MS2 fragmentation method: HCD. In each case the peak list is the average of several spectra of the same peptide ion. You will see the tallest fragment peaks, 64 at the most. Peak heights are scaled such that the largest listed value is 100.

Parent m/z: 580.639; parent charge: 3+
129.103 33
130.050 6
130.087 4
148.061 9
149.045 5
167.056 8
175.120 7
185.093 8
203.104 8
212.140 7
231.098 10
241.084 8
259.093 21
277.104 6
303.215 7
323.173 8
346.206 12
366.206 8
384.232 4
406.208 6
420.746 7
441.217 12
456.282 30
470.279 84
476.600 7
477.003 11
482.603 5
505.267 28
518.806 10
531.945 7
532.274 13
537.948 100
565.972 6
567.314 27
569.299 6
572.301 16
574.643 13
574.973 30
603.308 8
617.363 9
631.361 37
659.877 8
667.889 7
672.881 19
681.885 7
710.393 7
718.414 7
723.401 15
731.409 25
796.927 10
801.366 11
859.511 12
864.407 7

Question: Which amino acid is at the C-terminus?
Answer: E, glutamate.

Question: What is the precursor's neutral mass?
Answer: The m/z less the proton mass (1.00728), all multiplied by 3, is 1738.895 Da.

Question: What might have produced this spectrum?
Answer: RRKPSGTGVPPQTTEE
Estimated confidence: confident, 99%

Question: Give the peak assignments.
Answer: {"130.05": "y1-H2O", "148.06": "y1", "259.09": "y2-H2O", "277.10": "y2", "323.17": "internal-PPQ", "420.75": "b8 2+", "470.28": "b9 2+", "518.81": "b10 2+", "574.64": "prec-H2O 3+", "631.36": "b12 2+", "672.88": "b13-H2O 2+", "681.89": "b13 2+", "723.40": "b14-H2O 2+", "796.93": "b15 2+", "801.37": "y7"}

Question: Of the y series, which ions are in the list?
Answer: y1, y2 and y7.

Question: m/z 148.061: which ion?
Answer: m/z 148.061: y1, the last residue (E), charge 1+.

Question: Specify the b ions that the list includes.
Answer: b8, b9, b10, b12, b13 and b15.

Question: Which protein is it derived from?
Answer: ATP-dependent RNA helicase SrmB (srmB, P21507), residues 429 to 444.